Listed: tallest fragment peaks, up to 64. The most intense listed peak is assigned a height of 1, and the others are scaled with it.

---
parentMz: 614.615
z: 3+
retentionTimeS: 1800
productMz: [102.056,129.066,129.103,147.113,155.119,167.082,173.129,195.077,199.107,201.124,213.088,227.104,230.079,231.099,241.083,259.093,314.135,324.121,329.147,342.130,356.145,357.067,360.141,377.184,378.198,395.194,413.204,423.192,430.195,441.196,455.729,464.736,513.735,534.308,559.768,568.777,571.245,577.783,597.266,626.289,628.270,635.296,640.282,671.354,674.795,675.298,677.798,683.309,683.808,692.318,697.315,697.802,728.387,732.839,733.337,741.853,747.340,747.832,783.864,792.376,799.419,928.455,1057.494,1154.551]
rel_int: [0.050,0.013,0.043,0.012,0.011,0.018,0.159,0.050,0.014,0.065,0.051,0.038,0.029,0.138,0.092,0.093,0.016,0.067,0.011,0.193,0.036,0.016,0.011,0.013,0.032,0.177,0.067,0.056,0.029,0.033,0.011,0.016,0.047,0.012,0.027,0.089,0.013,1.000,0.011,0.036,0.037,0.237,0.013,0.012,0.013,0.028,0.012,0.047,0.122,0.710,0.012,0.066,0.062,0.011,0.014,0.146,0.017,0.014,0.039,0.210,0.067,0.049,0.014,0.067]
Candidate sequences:
1. EETVNDPEEAGHRSGSK - firm
PTMs: none
Monoisotopic mass: 1840.8187 Da
Bonds covered: 12 of 16
Protein match: Nucleolar protein 56 (NOP56, O00567)
Location: 541-557
Protein's organism: Homo sapiens
Residues whose order the peaks leave open: H12-R13, S14-S16
Matched peaks: 147.113 -> y1, 378.198 -> y4, 671.354 -> y6, 728.387 -> y7, 799.419 -> y8, 928.455 -> y9, 464.736 -> y9 2+, 1057.494 -> y10, 1154.551 -> y11, 577.783 -> y11 2+, 635.296 -> y12 2+, 692.318 -> y13 2+, 741.853 -> y14 2+, 792.376 -> y15 2+, 259.093 -> b2, 360.141 -> b3, 129.103 -> y1-H2O, 455.729 -> y9-H2O 2+, 568.777 -> y11-H2O 2+, 626.289 -> y12-H2O 2+, 683.309 -> y13-H2O 2+, 683.808 -> y13-NH3 2+, 732.839 -> y14-H2O 2+, 733.337 -> y14-NH3 2+, 783.864 -> y15-NH3 2+, 241.083 -> b2-H2O, 342.130 -> b3-H2O, 441.196 -> b4-H2O, 102.056 -> a1, 231.099 -> a2, 129.066 -> internal-AG, 173.129 -> internal-TV-CO, 199.107 -> internal-PE-CO, 201.124 -> internal-TV, 213.088 -> internal-DP, 227.104 -> internal-PE, 230.079 -> internal-ND, 329.147 -> internal-VND, 356.145 -> internal-PEE, 430.195 -> internal-TVND

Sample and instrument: Material from Homo sapiens was analysed. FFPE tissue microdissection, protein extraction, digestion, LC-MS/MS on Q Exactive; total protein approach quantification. Sample conditions: material: colorectal tissue, microdissected cells (FFPE); clinical group: adenoma. Protein digestion was performed with trypsin. Ion dissociation was performed by HCD.